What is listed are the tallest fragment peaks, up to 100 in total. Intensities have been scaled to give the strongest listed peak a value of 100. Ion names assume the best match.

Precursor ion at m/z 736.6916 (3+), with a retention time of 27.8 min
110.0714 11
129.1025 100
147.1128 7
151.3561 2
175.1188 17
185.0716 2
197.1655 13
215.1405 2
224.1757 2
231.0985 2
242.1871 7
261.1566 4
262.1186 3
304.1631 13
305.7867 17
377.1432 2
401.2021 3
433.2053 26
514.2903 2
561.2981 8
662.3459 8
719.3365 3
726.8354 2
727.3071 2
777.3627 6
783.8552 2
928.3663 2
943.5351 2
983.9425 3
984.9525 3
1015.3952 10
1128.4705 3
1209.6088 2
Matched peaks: 433.2053 [y3+], 175.1188 [y1+], 304.1631 [y2+], 110.0714 [imm(H)], 1015.3952 [y8+], 561.2981 [y4+], 662.3459 [y5+], 242.1871 [b2+], 777.3627 [y6+], 1128.4705 [y9+], 983.9425 [y17++], 401.2021 [internal TEVA], 928.3663 [y7+], 727.3071 [y12++], 224.1757 [b2-H2O+], 231.0985 [internal TE], 943.5351 [b9+], 783.8552 [y13++], 215.1405 [internal IT]
Match: KITEVALMGHLSC(+47.98)DTKEER (confidence 0.90)
Elemental formula: C90H154N26O34S2
Error: -1.5 ppm
Bond coverage: 13 of 18
From protein: Apolipoprotein B-100 (APOB, P04114)
Organism: Homo sapiens
Observed mass: 2207.053 Da
Order not shown by the fragments: K1-I2, T3-A6, M8-G9

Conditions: Source species: Homo sapiens. Digest: trypsin. Instrument of acquisition: Q Exactive.